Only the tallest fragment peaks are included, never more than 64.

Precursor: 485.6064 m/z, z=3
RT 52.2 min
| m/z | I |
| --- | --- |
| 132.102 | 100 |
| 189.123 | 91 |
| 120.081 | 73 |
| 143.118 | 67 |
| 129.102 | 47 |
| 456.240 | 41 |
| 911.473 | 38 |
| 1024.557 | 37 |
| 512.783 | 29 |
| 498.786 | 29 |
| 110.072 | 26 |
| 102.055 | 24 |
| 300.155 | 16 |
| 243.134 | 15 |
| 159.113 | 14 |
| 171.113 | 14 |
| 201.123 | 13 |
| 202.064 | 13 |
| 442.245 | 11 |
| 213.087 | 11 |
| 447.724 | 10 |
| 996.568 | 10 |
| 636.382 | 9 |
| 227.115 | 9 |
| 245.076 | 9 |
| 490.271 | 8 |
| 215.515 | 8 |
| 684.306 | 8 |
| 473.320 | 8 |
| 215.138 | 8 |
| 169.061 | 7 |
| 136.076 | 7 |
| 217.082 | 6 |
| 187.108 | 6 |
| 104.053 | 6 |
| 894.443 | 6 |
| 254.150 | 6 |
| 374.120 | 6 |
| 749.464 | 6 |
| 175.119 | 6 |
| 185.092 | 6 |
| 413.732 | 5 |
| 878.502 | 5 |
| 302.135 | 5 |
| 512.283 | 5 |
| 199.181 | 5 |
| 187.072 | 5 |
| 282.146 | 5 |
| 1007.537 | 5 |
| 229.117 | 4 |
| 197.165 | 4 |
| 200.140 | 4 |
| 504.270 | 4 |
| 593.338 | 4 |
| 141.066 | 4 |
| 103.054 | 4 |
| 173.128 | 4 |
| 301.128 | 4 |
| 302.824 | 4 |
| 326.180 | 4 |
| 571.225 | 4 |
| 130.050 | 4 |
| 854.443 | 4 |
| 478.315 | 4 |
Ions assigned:
ion	m/z
y1+ +L	132.102
y2+ +G	189.123
b4+	478.315
b5+ +D	593.338
b8+ +NFG	911.473
b8++	456.240
b9+ +I	1024.557
b9++	512.783
y2-H2O+	171.113
y3-H2O+	300.155
b8-NH3+	894.443
b8-NH3++	447.724
b9-NH3+	1007.537
b9-NH3++	504.270
a9+	996.568
internal EG-H2O	169.061
internal EG	187.072
internal IE-CO	215.138
internal IE	243.134
Imm-E	102.055
Imm-H	110.072
Imm-F	120.081
Proposed peptide: KVIHDNFGIIEGL
Est. probability: 99%
Theoretical neutral mass: 1453.7929 Da; Intensity explained: 59%; Bond coverage: 6 of 12; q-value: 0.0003; Observed mass: 1453.797 Da; Order not shown by the fragments: K1-H4, N6-G8, I10-E11

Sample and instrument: This one is from Siniperca chuatsi. Fish homogenised in 0.01 M HCl, ethanol precipitation of protein, desalting, lyophilisation, Oasis HLB and MCX cleanup; Easy-nLC 1200 C18 90 min gradient, Q Exactive HF-X positive mode, m/z 350-1500, data-dependent top-20 MS/MS. The sample: material: fermented fish (Chouguiyu); treatment: spontaneous fermentation; time: 8 days fermentation; extract: peptide extract (0.01 M HCl, ethanol deproteinised). Take into account that no protease digestion was applied to these peptides. Fragmentation was carried out by HCD.